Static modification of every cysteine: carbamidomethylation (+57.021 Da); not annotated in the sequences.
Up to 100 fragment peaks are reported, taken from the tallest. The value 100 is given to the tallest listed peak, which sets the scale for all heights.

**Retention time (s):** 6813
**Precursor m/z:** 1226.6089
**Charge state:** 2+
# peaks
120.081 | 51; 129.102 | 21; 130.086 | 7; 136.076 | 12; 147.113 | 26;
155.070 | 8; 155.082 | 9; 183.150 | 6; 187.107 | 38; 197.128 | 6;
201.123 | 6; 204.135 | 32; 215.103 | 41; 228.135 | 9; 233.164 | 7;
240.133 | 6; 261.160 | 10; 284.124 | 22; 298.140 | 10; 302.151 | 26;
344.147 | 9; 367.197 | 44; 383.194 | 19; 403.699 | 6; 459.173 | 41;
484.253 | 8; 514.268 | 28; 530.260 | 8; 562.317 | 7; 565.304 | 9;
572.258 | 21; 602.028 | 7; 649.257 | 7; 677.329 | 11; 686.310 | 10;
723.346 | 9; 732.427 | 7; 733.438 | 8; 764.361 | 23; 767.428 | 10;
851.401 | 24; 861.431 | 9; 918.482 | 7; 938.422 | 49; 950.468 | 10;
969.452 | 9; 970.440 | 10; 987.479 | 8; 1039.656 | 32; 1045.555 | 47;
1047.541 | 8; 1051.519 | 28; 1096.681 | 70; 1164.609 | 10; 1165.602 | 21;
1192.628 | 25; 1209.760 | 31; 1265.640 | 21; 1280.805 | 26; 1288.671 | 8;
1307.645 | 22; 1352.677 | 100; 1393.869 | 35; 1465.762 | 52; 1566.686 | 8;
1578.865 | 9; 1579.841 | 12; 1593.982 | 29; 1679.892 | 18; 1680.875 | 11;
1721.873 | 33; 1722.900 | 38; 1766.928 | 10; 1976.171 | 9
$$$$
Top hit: DVEDLNSTLISTLLSSSYFYGK, confident, 99%
PTMs: none; Bond coverage: 20 of 21; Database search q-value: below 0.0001; Order not fixed by the main ion series: D1-V2
What each peak is:
120.081,imm F
129.102,y1-H2O
130.086,y1-NH3
136.076,imm Y
147.113,y1
187.107,a2
201.123,int. IS
204.135,y2
215.103,b2
228.135,int. LN
344.147,b3
367.197,y3
459.173,b4
514.268,y4
572.258,b5
677.329,y5
686.310,b6
764.361,y6
851.401,y7
938.422,y8
969.452,b9-H2O
970.440,b9-NH3
987.479,b9
1051.519,y9
1164.609,y10
1265.640,y11
1352.677,y12
1465.762,y13
1578.865,y14
1679.892,y15
1766.928,y16

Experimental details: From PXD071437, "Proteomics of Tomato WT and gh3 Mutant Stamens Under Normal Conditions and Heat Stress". The sample was taken from Solanum lycopersicum. Digestion protease: trypsin. Spectrometer: Q Exactive.